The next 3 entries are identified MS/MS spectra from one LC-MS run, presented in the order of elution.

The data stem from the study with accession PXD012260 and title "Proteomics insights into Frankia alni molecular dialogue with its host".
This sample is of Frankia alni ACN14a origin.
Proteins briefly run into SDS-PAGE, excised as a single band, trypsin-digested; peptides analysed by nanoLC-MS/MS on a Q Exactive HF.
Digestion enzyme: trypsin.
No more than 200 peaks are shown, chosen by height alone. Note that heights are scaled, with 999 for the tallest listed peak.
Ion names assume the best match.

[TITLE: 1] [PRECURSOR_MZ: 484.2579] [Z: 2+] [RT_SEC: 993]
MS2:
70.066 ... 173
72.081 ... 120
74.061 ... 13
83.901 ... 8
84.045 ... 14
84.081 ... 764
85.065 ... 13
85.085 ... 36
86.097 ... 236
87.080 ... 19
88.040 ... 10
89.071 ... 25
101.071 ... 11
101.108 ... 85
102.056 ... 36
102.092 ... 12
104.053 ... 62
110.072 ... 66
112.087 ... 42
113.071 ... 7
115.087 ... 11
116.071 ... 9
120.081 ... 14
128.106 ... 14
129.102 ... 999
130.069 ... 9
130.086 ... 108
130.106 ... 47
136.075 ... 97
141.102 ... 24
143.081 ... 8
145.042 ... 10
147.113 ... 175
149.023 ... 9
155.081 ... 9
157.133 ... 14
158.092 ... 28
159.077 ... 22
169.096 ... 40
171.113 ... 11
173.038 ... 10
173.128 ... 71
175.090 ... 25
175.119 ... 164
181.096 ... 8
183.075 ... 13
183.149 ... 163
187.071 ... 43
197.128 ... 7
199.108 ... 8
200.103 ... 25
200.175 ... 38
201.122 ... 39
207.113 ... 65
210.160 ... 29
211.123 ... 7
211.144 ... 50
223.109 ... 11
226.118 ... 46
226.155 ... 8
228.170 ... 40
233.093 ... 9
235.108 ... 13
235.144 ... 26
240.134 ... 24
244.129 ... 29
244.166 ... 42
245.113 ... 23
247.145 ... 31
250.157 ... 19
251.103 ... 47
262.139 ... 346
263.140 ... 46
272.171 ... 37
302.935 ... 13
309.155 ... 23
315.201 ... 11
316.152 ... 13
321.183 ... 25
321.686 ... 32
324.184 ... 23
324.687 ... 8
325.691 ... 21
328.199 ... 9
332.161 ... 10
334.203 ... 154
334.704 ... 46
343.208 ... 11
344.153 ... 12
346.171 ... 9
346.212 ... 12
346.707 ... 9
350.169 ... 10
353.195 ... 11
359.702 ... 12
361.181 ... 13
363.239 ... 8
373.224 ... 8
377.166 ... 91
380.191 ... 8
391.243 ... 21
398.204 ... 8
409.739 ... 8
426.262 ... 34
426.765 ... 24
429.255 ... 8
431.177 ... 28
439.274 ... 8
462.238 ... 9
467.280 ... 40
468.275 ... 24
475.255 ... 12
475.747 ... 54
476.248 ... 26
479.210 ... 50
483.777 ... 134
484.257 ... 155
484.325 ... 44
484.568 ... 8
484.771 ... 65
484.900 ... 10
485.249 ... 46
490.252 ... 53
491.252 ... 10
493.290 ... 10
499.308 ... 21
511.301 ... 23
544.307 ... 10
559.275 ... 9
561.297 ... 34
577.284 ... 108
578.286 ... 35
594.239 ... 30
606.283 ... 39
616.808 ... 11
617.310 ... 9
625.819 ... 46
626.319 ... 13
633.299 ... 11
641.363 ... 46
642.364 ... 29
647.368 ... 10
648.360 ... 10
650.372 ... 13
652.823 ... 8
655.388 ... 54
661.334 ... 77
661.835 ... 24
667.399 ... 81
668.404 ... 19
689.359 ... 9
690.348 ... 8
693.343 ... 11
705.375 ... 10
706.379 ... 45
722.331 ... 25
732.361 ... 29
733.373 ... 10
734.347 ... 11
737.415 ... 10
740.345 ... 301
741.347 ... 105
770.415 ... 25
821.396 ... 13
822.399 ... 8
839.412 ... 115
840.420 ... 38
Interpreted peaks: 147.11 [y1 +K], 262.14 [y2 +D], 377.17 [y3 +D], 490.25 [y4 +L], 577.28 [y5 +S], 740.35 [y6 +Y], 839.41 [y7 +V], 228.17 [b2 +KV], 706.38 [b6], 821.40 [b7 +D], 129.10 [y1-H2O], 130.09 [y1-NH3], 244.13 [y2-H2O], 245.11 [y2-NH3], 559.28 [y5-H2O], 722.33 [y6-H2O], 210.16 [b2-H2O], 211.14 [b2-NH3], 373.22 [b3-H2O], 689.36 [b6-NH3], 101.11 [a1], 200.18 [a2], 363.24 [a3], 475.26 [prec-H2O 2+], 475.75 [prec-NH3 2+], 484.26 [prec 2+], 316.15 [int SLD], 332.16 [int VYS-H2O], 350.17 [int VYS], 431.18 [int SLDD], 479.21 [int YSLD], 72.08 [imm V], 84.08 [imm K-NH3], 86.10 [imm L/I], 88.04 [imm D], 136.08 [imm Y], 85.09 [imm K-NH3 isotope], 130.11 [y1-H2O isotope], 263.14 [y2 isotope], 476.25 [prec-NH3 2+ isotope], 491.25 [y4 isotope], 578.29 [y5 isotope], 741.35 [y6 isotope], 822.40 [b7 isotope], 840.42 [y7 isotope]
Peptide candidates:
* KVYSLDDK 0.99
Calculated monoisotopic mass: 966.5022 Da
Cleavages seen: 7 of 7
Source protein: Branched-chain amino acid ABC transporter (FRAAL0725, Q0RSR2)
Protein positions: 159-166

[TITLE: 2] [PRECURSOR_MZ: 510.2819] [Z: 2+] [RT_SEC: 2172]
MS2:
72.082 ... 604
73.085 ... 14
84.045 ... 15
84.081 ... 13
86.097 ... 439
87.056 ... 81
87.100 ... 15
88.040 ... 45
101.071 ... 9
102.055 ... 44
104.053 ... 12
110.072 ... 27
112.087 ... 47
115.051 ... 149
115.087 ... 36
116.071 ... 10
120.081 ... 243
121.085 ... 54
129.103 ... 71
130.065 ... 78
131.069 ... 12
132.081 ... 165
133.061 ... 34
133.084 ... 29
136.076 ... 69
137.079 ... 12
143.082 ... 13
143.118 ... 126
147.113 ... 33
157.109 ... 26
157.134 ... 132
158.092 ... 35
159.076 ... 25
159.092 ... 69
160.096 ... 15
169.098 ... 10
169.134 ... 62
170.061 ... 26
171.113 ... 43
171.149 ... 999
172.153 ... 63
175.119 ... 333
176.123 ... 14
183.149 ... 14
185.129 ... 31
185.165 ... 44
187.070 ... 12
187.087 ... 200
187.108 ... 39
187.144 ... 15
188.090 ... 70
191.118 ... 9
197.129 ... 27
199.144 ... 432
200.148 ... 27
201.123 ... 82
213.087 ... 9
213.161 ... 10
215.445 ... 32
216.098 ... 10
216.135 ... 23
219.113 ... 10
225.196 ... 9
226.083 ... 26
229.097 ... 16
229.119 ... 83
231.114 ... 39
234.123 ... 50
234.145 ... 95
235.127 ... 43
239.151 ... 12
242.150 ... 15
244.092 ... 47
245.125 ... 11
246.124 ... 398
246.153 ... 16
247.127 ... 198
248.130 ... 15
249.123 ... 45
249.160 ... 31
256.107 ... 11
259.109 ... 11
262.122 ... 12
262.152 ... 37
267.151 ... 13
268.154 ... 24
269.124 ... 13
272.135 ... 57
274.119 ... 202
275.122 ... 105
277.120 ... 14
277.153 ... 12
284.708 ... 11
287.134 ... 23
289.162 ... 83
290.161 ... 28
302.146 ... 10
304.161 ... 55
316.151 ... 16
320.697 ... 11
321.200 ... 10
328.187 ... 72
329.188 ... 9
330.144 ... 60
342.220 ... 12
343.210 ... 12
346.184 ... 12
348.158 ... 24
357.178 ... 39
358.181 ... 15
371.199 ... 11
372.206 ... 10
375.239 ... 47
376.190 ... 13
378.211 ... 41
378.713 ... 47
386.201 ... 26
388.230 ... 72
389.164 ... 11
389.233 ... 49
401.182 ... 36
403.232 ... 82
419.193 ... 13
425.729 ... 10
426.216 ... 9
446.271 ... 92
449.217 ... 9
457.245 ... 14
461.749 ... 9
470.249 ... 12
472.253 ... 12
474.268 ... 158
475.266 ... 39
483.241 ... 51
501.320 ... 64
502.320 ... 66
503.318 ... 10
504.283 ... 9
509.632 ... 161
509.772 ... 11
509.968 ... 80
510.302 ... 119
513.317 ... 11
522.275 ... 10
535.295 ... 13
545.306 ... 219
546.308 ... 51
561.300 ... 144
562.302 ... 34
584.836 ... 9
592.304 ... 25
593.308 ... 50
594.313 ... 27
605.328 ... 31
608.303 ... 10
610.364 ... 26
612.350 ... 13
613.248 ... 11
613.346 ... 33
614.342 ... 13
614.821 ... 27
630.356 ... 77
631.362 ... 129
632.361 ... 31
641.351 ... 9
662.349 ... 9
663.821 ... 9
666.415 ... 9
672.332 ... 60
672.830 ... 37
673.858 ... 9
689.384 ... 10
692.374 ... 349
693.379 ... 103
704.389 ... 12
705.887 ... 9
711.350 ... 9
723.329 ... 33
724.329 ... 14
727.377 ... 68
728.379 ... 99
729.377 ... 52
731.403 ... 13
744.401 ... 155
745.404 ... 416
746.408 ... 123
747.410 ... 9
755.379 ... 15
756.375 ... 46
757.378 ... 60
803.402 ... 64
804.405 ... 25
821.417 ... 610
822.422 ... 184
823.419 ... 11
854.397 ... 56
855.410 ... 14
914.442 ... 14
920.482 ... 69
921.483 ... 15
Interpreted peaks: 175.12 [y1 +R], 304.16 [y2 +E], 403.23 [y3 +V], 474.27 [y4 +A], 545.31 [y5 +A], 692.37 [y6 +F], 821.42 [y7 +E], 920.48 [y8 +V], 199.14 [b2 +VV], 328.19 [b3 +E], 157.11 [y1-H2O], 158.09 [y1-NH3], 287.13 [y2-NH3], 386.20 [y3-NH3], 803.40 [y7-H2O], 457.25 [b4-H2O], 171.15 [a2], 115.09 [int AA-CO], 143.08 [int AA], 143.12 [int AV-CO], 171.11 [int AV], 191.12 [int FA-CO], 201.12 [int VE-CO], 219.11 [int FA], 229.12 [int VE], 242.15 [int AAV], 249.12 [int EF-CO], 259.11 [int EF-H2O], 277.12 [int EF], 330.14 [int EFA-H2O], 348.16 [int EFA], 376.19 [int VEF], 419.19 [int EFAA], 72.08 [imm V], 84.05 [imm E-H2O], 102.06 [imm E], 112.09 [imm R-NH3], 120.08 [imm F], 73.09 [imm V isotope], 121.09 [imm F isotope], 172.15 [a2 isotope], 176.12 [y1 isotope], 200.15 [b2 isotope], 329.19 [b3 isotope], 546.31 [y5 isotope], 693.38 [y6 isotope], 804.41 [y7-H2O isotope], 822.42 [y7 isotope], 823.42 [y7 2nd isotope], 921.48 [y8 isotope]
Peptide candidates:
* VVEFAAVER 0.99
Calculated monoisotopic mass: 1018.5447 Da
Cleavages seen: 8 of 8
Source protein: Anthranilate synthase component 1 (trpE, Q0RFX6)
Protein positions: 376-384
Probably mixed in: ALDREPDGLDALSR, charge 3, m/z 509.93; its peaks: 185.13 [b2], 262.15 [y2], 375.24 [y3], 446.27 [y4], 561.30 [y5], 731.40 [y7], 854.40 [b8]

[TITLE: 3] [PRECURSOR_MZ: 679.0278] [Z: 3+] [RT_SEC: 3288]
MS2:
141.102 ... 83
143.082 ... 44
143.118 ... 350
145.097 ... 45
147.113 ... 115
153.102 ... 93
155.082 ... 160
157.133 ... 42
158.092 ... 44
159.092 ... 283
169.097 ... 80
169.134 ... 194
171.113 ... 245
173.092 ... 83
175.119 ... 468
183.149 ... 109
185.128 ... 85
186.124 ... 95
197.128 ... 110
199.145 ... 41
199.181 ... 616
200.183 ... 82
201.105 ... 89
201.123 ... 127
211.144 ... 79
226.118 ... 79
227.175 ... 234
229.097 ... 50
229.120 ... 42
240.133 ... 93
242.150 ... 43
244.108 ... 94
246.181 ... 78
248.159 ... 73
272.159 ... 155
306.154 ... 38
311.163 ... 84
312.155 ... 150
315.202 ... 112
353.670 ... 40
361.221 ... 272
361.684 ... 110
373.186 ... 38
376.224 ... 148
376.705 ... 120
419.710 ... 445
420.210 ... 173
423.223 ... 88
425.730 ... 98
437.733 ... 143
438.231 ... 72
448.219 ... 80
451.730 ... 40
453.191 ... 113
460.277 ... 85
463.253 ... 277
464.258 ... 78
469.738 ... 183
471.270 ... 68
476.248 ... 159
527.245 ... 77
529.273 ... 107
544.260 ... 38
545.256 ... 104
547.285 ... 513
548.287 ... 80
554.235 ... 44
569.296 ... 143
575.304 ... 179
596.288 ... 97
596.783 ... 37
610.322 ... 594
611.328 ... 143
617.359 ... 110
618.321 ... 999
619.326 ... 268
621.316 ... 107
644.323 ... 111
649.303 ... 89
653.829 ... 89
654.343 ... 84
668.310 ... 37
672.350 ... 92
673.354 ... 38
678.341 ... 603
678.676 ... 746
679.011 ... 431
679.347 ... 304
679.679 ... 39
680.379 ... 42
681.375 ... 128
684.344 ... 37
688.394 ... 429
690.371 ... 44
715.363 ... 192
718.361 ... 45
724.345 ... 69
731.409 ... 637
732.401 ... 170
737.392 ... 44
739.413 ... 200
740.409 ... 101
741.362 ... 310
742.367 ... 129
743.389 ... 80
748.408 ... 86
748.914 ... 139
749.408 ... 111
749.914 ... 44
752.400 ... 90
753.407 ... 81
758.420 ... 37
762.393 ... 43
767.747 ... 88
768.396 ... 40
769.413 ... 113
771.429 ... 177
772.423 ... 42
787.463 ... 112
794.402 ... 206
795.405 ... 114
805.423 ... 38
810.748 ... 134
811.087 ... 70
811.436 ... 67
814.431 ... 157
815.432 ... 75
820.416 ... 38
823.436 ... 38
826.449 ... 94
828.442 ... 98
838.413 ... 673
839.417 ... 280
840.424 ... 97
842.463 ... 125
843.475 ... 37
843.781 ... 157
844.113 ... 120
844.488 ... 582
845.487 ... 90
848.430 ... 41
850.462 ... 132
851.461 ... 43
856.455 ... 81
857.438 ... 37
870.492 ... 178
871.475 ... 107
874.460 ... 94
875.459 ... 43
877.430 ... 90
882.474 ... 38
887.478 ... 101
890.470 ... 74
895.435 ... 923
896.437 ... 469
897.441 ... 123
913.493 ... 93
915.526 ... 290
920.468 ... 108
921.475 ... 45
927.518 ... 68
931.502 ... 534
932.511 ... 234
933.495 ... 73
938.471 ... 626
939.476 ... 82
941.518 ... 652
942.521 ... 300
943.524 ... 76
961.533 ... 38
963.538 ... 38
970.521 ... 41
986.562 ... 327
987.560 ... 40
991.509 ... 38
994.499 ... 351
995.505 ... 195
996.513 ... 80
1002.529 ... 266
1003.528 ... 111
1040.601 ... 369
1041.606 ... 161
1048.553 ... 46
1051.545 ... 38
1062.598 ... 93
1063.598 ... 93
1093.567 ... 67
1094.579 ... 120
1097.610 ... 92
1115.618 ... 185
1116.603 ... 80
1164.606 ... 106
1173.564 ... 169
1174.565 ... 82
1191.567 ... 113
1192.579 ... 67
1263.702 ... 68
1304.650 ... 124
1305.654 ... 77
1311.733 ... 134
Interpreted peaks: 147.11 [y1 +K], 246.18 [y2 +V], 460.28 [y4 +DV], 575.30 [y5 +D], 688.39 [y6 +I], 874.46 [y7 +W], 437.73 [y7 2+], 931.50 [y8 +G], 1002.53 [y9 +A], 1115.62 [y10 +L], 1311.73 [y12 +PV], 882.47 [y16 2+], 171.11 [b2 +GL], 272.16 [b3 +T], 724.35 [b7], 920.47 [b9 +PV], 895.44 [b17 2+], 856.46 [y7-H2O], 857.44 [y7-NH3], 913.49 [y8-H2O], 1097.61 [y10-H2O], 850.46 [y16-CH4SO 2+], 153.10 [b2-H2O], 353.67 [b7-H2O 2+], 451.73 [b9-H2O 2+], 143.12 [a2], 242.15 [int LAG], 306.15 [int PAH], 453.19 [int PAHM[Oxidation]], 159.09 [imm W], 438.23 [y7 2+ isotope], 875.46 [y7 isotope], 921.48 [b9 isotope], 932.51 [y8 isotope], 1003.53 [y9 isotope]
Peptide candidates:
* GLTPAHM[Oxidation]PVLAGWIDDVVK 0.99
Calculated monoisotopic mass: 2034.0608 Da
Cleavages seen: 12 of 18
Source protein: Serine hydroxymethyltransferase (glyA, Q0RRM8)
Protein positions: 372-390
Probably mixed in: LIDDSKVVAVVGPMFSGATK, charge 3, m/z 678.70; its peaks: 227.18 [b2], 248.16 [y2], 463.25 [y5], 544.26 [b5], 610.32 [y6], 741.36 [y7], 771.43 [b7], 838.41 [y8], 870.49 [b8], 994.50 [y10], 1040.60 [b10], 1093.57 [y11], 1164.61 [y12]